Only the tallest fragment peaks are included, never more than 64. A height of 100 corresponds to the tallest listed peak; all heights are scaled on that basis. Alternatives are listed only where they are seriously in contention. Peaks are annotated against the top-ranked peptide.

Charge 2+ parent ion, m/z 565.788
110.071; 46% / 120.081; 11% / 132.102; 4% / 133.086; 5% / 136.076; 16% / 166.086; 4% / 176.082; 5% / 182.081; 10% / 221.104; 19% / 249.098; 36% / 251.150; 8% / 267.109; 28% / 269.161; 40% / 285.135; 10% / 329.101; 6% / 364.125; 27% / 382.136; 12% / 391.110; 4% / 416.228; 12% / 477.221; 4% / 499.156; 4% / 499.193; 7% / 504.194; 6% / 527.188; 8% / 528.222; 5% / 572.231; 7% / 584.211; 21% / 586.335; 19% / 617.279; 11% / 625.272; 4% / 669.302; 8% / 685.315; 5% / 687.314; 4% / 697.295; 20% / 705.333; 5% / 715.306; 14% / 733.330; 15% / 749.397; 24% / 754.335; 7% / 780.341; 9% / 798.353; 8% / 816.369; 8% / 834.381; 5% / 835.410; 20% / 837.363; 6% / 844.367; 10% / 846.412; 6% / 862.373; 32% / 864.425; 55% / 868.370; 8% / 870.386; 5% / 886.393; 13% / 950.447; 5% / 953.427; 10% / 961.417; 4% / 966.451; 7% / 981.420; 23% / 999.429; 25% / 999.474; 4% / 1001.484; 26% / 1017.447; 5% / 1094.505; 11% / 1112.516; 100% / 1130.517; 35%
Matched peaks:
m/z 132.102: y1 +I
m/z 572.231: b6
m/z 685.315: b7 +I
m/z 886.393: b9 +SN
m/z 999.474: b10 +L
m/z 754.335: b8-H2O
First choice: SPDASNISNLI - 0.90
Modifications: none
Elemental formula: C47H79N13O19
Monoisotopic mass: 1129.5615 Da
Intensity explained: 4%
Protein: Immediate early response gene 5-like protein (IER5L, Q5T953)
Residues: 347-357
Protein's organism: Homo sapiens
Measured neutral mass: 1129.561 Da
Order not fixed by the main ion series: S1-N6, S8-N9
Looks chimeric with: EHDYGLFHL (2+, m/z 565.77): b2 267.109, y2 269.161, b3 382.136, y3 416.228, y5 586.335, b6 715.306, y6 749.397, b7 862.373, y7 864.425, b8 999.429, y8 1001.484

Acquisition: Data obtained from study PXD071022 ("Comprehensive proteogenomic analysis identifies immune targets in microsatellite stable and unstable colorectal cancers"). The sample comes from Homo sapiens. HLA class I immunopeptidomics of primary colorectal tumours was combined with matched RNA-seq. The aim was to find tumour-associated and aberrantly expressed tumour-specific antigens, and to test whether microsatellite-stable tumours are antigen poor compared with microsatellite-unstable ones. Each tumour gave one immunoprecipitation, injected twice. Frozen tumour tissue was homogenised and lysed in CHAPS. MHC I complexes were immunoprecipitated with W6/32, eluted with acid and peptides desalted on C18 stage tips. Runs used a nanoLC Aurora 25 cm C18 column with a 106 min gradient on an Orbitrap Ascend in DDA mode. Sample details: material: primary tumor tissue (colon); clinical group: colorectal adenocarcinoma; extract: HLA class I peptides (W6/32 immunoprecipitation). These peptides were analyzed without prior protease digestion. Instrument | Orbitrap Ascend.